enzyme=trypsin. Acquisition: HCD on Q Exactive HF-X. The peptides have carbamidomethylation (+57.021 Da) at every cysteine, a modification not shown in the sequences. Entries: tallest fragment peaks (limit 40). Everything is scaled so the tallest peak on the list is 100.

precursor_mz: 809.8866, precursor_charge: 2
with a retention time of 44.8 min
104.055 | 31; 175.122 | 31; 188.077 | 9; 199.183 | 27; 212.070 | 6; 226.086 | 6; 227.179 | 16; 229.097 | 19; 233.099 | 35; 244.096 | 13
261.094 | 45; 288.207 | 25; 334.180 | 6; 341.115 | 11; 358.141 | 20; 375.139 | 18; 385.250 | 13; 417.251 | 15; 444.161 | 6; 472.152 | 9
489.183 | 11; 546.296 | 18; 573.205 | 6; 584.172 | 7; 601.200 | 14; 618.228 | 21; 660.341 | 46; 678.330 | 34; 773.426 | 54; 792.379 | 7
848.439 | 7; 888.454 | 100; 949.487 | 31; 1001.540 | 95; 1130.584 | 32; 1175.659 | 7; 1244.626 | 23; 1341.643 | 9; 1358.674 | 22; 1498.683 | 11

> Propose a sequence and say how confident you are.
MENNELDLNEEIR
Match confidence: 99%
Also possible: none found

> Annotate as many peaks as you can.
Imm-M 104.055, y1 175.122, internal EN-H2O 226.086, internal NN 229.097, a2 233.099, internal EN 244.096, b2 261.094, y2 288.207, internal ENN 358.141, b3 375.139, y3 417.251, b4-NH3 472.152, b4 489.183, y4 546.296, b5-NH3 601.200, b5 618.228, y5 660.341, y6 773.426, y7 888.454, y8 1001.540, y9 1130.584, y10 1244.626, y11-NH3 1341.643, y11 1358.674

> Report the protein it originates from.
Ribosome biogenesis GTPase YqeH (yqeH, A0AAW8RCU2, Carnobacterium divergens), residues 1 to 13 (other genes whose proteins hold it: 1).